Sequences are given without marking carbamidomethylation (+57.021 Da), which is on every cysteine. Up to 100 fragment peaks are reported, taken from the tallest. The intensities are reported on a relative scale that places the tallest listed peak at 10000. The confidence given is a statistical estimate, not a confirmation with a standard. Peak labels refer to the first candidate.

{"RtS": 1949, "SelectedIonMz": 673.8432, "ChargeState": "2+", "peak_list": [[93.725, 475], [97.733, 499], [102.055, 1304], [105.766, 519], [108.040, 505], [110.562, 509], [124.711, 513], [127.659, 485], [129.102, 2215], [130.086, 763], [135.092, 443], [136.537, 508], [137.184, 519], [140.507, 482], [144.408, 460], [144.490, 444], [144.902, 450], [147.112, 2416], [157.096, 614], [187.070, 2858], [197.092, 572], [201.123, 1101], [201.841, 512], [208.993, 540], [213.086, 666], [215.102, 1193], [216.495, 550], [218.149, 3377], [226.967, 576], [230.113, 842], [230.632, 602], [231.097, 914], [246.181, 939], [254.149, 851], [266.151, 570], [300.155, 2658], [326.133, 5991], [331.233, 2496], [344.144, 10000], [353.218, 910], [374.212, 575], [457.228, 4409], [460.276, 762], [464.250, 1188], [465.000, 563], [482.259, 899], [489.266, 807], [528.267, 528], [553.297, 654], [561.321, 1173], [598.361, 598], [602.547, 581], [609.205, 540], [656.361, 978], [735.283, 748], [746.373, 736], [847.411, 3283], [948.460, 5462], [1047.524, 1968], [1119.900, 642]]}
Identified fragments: a1 102.055 | y1-H2O 129.102 | y1-NH3 130.086 | y1 147.112 | b2 187.070 | y2 246.181 | b3 300.155 | b5-H2O 482.259 | y4 489.266 | y6 746.373 | y7 847.411 | y8 948.460 | y9 1047.524
Proposed peptide: EGIVTTQEQDVK
Assignment confidence: 0.99
Modifications: none
Intensity explained: 33%
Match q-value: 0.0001

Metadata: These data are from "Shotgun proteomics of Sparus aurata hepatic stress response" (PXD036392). The sample under study is from Sparus aurata. Conditions of this sample: material: liver; trial: overcrowding; time: 54 days. The digestion used trypsin. Instrument for these spectra: Q Exactive.